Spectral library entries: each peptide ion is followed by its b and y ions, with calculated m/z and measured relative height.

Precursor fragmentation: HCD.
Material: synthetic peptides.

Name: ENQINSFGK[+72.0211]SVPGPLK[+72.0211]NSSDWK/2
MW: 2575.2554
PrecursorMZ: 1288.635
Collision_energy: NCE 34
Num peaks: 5
333.192 34 y2
372.151 30 b3
736.326 35 y6
1146.579 25 y9
1300.653 100 y11

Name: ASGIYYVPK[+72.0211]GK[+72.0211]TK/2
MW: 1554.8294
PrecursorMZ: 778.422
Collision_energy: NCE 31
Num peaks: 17
147.113 19 y1
159.076 5 b2
216.098 18 b3
248.160 21 y2
329.182 18 b4
401.737 4 y6++
448.277 2 y3
451.271 4 y7++
492.245 4 b5
505.298 13 y4
655.309 5 b6
705.369 2 b12++
705.414 4 y5
802.467 100 y6
901.535 38 y7
1064.599 24 y8
1227.662 26 y9

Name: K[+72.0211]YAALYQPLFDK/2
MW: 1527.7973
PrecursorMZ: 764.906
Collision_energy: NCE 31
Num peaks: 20
147.113 11 y1
262.140 13 y2
364.187 42 b2
374.205 2 y6++
409.208 22 y3
435.224 73 b3
455.737 1 y7++
506.261 17 b4
522.292 3 y4
619.345 100 y5
664.848 1 y11++
747.404 11 y6
782.408 4 b6
910.467 29 y7
1007.520 2 b8
1023.551 24 y8
1094.588 23 y9
1120.604 1 b9
1165.625 41 y10
1328.688 11 y11

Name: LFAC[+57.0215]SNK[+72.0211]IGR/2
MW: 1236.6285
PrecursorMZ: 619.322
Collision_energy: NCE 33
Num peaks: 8
175.119 30 y1
232.140 40 y2
261.160 90 b2
332.197 18 b3
345.224 30 y3
545.341 16 y4
659.383 31 y5
746.416 100 y6

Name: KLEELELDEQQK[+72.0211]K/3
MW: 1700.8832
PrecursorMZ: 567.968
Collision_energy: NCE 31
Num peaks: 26
147.113 67 y1
242.186 2 b2
302.177 8 y4++
307.181 1 b5++
347.229 46 y2
366.698 1 y5++
371.229 20 b3
371.703 4 b6++
424.211 6 y6++
475.287 26 y3
480.753 5 y7++
500.271 23 b4
550.280 34 b9++
603.346 30 y4
613.356 68 b5
678.338 1 b11++
732.389 35 y5
742.398 100 b6
778.396 4 b12++
847.416 77 y6
855.482 10 b7
960.500 15 y7
970.509 14 b8
1089.542 3 y8
1099.552 2 b9
1355.669 6 b11

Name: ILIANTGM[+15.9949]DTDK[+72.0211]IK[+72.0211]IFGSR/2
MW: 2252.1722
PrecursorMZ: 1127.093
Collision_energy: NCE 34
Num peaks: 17
175.119 50 y1
227.175 100 b2
262.151 5 y2
319.172 45 y3
340.259 19 b3
411.297 7 b4
466.241 88 y4
579.325 50 y5
779.441 78 y6
892.525 26 y7
1092.641 47 y8
1207.668 24 y9
1308.716 34 y10
1423.743 28 y11
1570.778 7 y12
1627.800 12 y13
1728.847 9 y14

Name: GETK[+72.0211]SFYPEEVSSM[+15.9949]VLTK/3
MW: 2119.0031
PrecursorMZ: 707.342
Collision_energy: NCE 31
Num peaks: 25
147.113 100 y1
187.071 99 b2
248.160 51 y2
347.694 8 y6++
361.245 31 y3
440.744 2 y8++
443.203 56 b7++
491.729 3 b8++
569.787 9 y10++
618.313 70 y11++
620.772 5 b10++
694.380 42 y6
699.845 21 y12++
713.822 1 b12++
722.336 11 b6
757.338 2 b13++
880.481 31 y8
885.399 35 b7
936.932 2 b16++
967.477 4 y16++
1009.523 36 y9
1111.494 11 b9
1138.566 22 y10
1235.619 26 y11
1398.682 2 y12